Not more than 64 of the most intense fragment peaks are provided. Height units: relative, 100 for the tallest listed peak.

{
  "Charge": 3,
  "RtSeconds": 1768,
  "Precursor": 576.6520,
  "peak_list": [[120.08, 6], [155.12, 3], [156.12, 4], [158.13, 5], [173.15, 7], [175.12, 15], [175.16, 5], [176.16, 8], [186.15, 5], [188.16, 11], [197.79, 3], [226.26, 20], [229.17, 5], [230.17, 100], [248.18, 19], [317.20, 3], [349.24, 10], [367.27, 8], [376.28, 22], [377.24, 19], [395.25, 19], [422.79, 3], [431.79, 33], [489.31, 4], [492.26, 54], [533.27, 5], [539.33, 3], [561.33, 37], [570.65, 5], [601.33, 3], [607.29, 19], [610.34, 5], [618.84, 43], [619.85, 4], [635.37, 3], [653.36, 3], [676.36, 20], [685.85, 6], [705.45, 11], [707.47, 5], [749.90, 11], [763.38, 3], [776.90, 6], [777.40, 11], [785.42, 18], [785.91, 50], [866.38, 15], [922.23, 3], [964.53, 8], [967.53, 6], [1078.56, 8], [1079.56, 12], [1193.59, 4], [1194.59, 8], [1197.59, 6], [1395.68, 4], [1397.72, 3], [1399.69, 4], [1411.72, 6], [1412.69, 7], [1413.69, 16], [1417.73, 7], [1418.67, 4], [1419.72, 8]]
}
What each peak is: 376.28 y1 | 367.27 y2^2+ | 431.79 y3^2+ | 489.31 y4^2+ | 561.33 y6^2+ | 618.84 y7^2+ | 676.36 y8^2+ | 377.24 b1 | 492.26 b2 | 607.29 b3 | 866.38 b6 | 422.79 y3-H2O^2+ | 610.34 y7-NH3^2+ | 349.24 a1 | 570.65 parent-H2O^3+ | 120.08 imm(F) | 230.17 whole tag
Peptide call: (+229.16)-FN(+0.98)DGSDEK(+229.16)K(+229.16)
Posterior probability: 0.99
Modified residues: a TMT 6/10/11-plex tag on the N-terminus, deamidation on N2, a TMT 6/10/11-plex tag on K8 and a TMT 6/10/11-plex tag on K9
Molecular formula: C67[13C]12H125N14[15N]3O25
Theoretical neutral mass: 1726.9346 Da
Explained intensity: 51%
Backbone bonds with an ion: 7 of 8
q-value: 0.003
Neutral mass: 1726.934 Da
Residues whose order the peaks leave open: G4-S5

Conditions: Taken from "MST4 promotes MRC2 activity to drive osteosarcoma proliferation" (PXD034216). Organism(s): Homo sapiens. Experimental condition: strain: SaOS-2; material: osteosarcoma cells; tmt mix: MST4 overexpression and empty vector control, three replicates each. Digestion protease: trypsin. MS/MS on Orbitrap Fusion, fragmentation by HCD.